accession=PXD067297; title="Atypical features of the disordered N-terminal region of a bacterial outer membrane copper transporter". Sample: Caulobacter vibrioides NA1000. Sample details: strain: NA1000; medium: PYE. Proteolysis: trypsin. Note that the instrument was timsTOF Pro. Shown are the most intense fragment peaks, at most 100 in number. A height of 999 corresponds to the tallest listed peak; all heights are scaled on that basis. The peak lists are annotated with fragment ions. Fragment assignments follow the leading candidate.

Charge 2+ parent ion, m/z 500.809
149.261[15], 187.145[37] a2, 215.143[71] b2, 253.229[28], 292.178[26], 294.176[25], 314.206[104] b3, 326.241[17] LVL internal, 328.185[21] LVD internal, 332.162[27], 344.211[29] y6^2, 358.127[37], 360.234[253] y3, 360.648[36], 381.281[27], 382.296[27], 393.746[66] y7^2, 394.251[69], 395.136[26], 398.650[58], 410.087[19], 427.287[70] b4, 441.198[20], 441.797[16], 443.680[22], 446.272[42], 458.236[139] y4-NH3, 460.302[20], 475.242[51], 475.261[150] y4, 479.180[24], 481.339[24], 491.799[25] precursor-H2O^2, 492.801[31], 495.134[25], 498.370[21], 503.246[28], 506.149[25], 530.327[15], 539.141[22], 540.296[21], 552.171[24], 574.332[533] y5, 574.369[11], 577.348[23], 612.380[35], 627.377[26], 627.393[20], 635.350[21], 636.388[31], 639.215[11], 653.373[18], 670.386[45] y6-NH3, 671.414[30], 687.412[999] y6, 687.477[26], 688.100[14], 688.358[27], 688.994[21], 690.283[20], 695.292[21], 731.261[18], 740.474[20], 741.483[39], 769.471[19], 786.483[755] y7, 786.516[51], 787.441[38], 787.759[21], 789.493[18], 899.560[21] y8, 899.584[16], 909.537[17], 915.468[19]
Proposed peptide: TLVLVDGKR
Estimated probability: 99%
Mods: none | Share of listed intensity explained: 69% | Source protein: TonB-dependent receptor (CCNA_02910, A0A0H3CBS1) | Location: 113-121 | Order not shown by the fragments: G7-R9